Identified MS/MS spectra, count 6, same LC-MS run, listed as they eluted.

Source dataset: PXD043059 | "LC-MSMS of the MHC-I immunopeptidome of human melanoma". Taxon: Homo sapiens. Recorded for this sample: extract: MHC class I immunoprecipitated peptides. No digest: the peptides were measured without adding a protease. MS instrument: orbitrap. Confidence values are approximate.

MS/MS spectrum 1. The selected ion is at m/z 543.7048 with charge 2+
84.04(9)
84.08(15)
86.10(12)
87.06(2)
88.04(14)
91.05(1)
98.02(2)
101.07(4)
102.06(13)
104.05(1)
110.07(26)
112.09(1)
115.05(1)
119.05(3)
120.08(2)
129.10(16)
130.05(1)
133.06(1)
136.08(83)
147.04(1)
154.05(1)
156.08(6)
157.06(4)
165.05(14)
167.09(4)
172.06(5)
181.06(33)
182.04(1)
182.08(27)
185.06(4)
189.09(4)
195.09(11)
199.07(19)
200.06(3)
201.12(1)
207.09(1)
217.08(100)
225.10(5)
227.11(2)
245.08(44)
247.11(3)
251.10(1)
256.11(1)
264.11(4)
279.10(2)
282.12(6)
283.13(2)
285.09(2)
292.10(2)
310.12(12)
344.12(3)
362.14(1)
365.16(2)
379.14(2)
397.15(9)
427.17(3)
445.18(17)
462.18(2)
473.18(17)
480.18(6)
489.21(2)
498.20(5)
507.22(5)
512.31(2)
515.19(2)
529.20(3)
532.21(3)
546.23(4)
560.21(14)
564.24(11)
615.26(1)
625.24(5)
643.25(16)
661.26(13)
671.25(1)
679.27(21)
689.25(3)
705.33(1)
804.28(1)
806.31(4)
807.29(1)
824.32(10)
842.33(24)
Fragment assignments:
84.04  immonium E-H2O
88.04  a1
102.06  immonium E
110.07  immonium H
136.08  immonium Y
167.09  internal-GH-CO
182.08  y1
189.09  internal-ST
195.09  internal-GH
207.09  internal-HS-H2O
217.08  a2
225.10  internal-HS
245.08  b2
251.10  internal-YD-CO
264.11  internal-GHS-H2O
279.10  internal-YD
282.12  internal-GHS
283.13  y2
310.12  internal-DGH
397.15  internal-DGHS
473.18  internal-YDGH
489.21  y4-H2O
507.22  y4
546.23  y5-H2O
564.24  y5
661.26  y6-H2O
679.27  y6
804.28  b7
824.32  y7-H2O
842.33  y7
Best candidate: DEYDGHSTY
ID confidence: 0.95
Alternative assignments: none in contention
Chemical formula: C46H59N11O20
Error: +1.2 ppm
Protein match: Flavin reductase (NADPH) (BLVRB, P30043)
Species: Homo sapiens
Measured neutral mass: 1085.395 Da

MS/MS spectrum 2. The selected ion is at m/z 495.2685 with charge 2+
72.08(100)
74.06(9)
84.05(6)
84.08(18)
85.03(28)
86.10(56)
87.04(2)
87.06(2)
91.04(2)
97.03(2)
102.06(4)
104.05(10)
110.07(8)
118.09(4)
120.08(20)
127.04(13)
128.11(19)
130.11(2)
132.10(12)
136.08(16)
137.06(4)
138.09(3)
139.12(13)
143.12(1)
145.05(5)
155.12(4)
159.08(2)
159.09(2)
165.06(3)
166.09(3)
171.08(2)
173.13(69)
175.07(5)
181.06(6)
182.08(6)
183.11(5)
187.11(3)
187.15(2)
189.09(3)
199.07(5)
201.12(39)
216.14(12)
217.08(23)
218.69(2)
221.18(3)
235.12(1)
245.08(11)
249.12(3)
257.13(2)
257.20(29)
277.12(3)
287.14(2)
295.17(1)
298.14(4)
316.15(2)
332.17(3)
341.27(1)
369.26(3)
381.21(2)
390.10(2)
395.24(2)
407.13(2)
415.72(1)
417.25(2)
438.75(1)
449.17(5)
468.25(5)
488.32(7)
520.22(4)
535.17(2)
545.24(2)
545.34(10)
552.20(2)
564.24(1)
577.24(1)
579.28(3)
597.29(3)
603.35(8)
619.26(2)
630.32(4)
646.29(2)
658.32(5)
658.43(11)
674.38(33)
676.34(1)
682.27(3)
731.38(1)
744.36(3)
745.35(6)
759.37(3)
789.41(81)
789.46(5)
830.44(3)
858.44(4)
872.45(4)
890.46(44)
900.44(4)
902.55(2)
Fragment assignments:
72.08  immonium V
74.06  immonium T
86.10  immonium L/I
132.10  y1
173.13  a2
183.11  b2-H2O
189.09  internal-TD-CO
199.07  internal-TD-H2O
201.12  b2
217.08  internal-TD
298.14  b3-H2O
316.15  b3
488.32  y4
603.35  y5
630.32  a6
658.32  b6
674.38  y6
745.35  b7
789.41  y7
830.44  a8
858.44  b8
872.45  y8-H2O
890.46  y8
Best candidate: VTDADRSIL
ID confidence: 0.99
Alternative assignments: none in contention
Chemical formula: C41H72N12O16
Error: +3.6 ppm
Protein match: General transcription factor II-I (GTF2I, P78347)
Species: Homo sapiens
Measured neutral mass: 988.522 Da

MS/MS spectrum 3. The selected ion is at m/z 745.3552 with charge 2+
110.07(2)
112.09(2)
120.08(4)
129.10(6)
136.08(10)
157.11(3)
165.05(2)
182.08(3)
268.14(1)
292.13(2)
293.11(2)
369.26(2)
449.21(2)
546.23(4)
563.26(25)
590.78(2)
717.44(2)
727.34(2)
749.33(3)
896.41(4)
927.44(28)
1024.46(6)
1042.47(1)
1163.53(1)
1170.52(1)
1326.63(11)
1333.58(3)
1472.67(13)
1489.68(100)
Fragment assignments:
112.09  immonium R-NH3
120.08  immonium F
136.08  immonium Y
182.08  y1
292.13  y2-H2O
293.11  y2-NH3
449.21  y3-NH3
546.23  b4-NH3
563.26  b4
590.78  b8^2+
749.33  b5
896.41  b6
927.44  y6
1024.46  b7
1042.47  y7
1163.53  b8-NH3
1170.52  y8
1333.58  y9
Best candidate: RYQDWFQRQY
ID confidence: 0.99
Alternative assignments: none in contention
Chemical formula: C69H92N20O18
Error: +4.0 ppm
Protein match: Integrator complex subunit 3 (INTS3, Q68E01)
Species: Homo sapiens
Measured neutral mass: 1488.696 Da

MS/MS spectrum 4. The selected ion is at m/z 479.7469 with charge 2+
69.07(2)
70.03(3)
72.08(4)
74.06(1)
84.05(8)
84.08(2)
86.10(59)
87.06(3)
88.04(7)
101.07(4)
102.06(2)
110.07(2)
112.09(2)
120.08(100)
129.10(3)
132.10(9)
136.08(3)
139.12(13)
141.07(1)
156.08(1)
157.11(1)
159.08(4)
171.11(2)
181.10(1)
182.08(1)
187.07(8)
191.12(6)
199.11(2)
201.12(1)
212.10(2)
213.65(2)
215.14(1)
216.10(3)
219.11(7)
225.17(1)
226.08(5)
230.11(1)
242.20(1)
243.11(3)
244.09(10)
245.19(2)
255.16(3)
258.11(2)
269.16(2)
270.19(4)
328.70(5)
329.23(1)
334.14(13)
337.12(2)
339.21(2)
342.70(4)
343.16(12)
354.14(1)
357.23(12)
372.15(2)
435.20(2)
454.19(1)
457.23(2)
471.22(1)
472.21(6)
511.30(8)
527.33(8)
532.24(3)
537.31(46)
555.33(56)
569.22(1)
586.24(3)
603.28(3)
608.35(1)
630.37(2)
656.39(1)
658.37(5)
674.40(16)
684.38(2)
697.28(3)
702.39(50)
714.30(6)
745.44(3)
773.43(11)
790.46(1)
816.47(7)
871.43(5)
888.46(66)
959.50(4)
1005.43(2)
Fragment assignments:
72.08  immonium V
84.05  immonium E-H2O
86.10  immonium L/I
87.06  a1
101.07  immonium Q
102.06  immonium E
132.10  y1
216.10  a2
226.08  b2-H2O
244.09  b2
245.19  y2
343.16  b3
454.19  b4-H2O
472.21  b4
569.22  b5-NH3
586.24  b5
697.28  b6-NH3
714.30  b6
Best candidate: NEVENQIL
ID confidence: 0.90
Alternative assignments: none in contention
Chemical formula: C40H67N11O16
Error: +2.6 ppm
Measured neutral mass: 957.479 Da

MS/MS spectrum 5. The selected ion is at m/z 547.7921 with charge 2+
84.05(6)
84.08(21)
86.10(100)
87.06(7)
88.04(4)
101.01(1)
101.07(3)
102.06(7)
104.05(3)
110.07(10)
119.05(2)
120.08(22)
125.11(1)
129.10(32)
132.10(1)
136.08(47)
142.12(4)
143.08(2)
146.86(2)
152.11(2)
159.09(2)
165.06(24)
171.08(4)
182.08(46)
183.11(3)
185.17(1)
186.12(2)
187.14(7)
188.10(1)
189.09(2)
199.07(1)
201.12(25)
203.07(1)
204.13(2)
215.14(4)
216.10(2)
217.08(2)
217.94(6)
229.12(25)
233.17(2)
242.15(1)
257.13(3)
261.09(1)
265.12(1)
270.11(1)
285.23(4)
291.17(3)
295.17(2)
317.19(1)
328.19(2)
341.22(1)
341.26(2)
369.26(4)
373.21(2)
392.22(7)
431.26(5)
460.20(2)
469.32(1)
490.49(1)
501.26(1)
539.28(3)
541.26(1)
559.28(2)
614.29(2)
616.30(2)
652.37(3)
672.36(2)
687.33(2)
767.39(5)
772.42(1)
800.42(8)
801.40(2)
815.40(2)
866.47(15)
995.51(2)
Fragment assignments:
84.05  immonium E-H2O
84.08  immonium K-NH3
86.10  immonium L/I
88.04  immonium D
102.06  immonium E
120.08  immonium F
186.12  y2-H2O
201.12  a2
204.13  y2
229.12  b2
291.17  y3
328.19  b3
392.22  y4
539.28  y5
652.37  y6
767.39  y7
866.47  y8
995.51  y9
Best candidate: VEVDLFTSKG
ID confidence: 0.99
Alternative assignments: none in contention
Chemical formula: C49H79N11O17
Error: +3.7 ppm
Protein match: Alpha-enolase (ENO1, P06733)
Species: Homo sapiens
Measured neutral mass: 1093.570 Da

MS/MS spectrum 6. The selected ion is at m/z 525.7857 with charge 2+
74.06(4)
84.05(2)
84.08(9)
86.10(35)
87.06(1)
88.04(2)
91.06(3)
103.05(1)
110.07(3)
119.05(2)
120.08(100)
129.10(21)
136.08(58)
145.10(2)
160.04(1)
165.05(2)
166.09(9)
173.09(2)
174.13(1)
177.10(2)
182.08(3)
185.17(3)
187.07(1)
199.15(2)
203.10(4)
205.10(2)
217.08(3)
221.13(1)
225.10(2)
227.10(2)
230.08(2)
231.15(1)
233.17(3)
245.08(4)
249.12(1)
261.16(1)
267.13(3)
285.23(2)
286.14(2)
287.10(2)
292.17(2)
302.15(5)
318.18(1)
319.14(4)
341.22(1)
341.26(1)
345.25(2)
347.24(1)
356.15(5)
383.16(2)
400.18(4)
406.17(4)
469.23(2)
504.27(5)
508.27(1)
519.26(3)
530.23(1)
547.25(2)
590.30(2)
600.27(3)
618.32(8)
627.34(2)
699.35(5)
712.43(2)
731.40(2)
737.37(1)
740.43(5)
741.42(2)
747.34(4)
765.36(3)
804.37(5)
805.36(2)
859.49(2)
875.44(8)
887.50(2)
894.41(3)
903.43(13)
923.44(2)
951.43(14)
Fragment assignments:
74.06  immonium T
86.10  immonium L/I
110.07  immonium H
120.08  immonium F
136.08  immonium Y
145.10  a2
173.09  b2
182.08  y1
221.13  internal-TF-CO
225.10  internal-SH
233.17  internal-FL-CO
249.12  internal-TF
261.16  internal-FL
292.17  a3
302.15  b3-H2O
319.14  y2
406.17  y3
519.26  y4
618.32  y5
731.40  y6
Best candidate: ATFLVISHY
ID confidence: 0.98
Alternative assignments: none in contention
Chemical formula: C51H75N11O13
Error: +2.2 ppm
Measured neutral mass: 1049.557 Da